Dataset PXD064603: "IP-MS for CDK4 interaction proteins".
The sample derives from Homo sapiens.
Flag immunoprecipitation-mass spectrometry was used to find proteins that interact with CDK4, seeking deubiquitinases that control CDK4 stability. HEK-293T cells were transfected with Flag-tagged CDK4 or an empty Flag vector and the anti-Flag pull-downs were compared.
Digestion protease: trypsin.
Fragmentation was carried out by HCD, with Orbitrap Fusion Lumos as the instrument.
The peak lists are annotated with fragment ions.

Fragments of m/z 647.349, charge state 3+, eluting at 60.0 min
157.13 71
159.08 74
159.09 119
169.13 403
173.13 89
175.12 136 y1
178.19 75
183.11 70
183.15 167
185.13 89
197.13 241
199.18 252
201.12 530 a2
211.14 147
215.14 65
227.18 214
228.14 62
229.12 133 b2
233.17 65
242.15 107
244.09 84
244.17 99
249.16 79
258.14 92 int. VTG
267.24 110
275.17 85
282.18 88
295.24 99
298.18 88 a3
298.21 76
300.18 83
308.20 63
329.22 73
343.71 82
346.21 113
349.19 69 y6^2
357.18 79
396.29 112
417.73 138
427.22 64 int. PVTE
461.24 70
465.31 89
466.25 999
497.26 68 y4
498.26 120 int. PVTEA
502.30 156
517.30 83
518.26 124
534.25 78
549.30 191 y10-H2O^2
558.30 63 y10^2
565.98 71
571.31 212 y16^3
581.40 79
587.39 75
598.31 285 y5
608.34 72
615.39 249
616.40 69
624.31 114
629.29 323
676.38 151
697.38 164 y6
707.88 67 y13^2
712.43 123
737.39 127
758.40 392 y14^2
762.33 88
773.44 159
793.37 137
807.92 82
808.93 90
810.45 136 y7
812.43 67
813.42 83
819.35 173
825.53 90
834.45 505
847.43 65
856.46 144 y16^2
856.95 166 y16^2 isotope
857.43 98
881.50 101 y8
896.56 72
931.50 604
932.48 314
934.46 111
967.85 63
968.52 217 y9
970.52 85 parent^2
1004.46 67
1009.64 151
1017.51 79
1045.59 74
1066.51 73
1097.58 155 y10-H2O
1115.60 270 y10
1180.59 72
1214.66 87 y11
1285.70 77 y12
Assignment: DLPVTEAVFSALVTGH[Carbamidomethyl]AR (0.70)
Observed mass: 1939.025 Da